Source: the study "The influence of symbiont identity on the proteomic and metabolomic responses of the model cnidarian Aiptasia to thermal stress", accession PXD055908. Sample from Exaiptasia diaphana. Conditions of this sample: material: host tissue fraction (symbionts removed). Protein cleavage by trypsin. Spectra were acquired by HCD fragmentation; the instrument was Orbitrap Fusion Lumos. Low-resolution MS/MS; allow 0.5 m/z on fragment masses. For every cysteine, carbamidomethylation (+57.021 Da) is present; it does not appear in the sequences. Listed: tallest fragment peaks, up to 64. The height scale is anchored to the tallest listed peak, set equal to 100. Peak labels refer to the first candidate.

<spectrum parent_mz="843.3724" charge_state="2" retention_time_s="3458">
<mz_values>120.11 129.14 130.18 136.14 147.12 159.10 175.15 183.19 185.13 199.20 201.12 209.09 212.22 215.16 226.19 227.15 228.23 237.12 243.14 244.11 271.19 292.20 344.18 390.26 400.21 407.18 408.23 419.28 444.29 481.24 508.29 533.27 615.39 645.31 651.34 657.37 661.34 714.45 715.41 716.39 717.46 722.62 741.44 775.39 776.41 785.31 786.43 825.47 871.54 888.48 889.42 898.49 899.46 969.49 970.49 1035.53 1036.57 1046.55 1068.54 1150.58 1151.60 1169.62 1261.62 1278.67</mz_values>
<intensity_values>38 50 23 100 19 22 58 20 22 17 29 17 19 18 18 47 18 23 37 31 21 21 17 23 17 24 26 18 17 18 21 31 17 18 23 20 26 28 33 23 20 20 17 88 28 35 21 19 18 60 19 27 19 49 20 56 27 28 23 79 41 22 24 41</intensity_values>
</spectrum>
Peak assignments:
m/z 175.15: y1 +R
m/z 419.28: y3 +ED
m/z 533.27: y4 +N
m/z 661.34: y5 +Q
m/z 775.39: y6 +N
m/z 888.48: y7 +I
m/z 1035.53: y8 +F
m/z 1150.58: y9 +D
m/z 1278.67: y10 +Q
m/z 408.23: b3 +(ac)-TTY
m/z 651.34: b5 +QD
m/z 1261.62: y10-NH3
m/z 227.15: b2-H2O
m/z 390.26: b3-H2O
m/z 508.29: a4
m/z 120.11: imm. F
m/z 136.14: imm. Y
m/z 776.41: y6 M+1
m/z 889.42: y7 M+1
m/z 1036.57: y8 M+1
m/z 1151.60: y9 M+1
ID: (ac)-TTYQDFINQNEDR 0.99
Calculated monoisotopic mass: 1684.7329 Da; Precursor error: -1.6 ppm; Matched intensity: 47%; Bonds covered: 9 of 12; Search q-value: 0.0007; Order not shown by the fragments: T1-Y3, E11-D12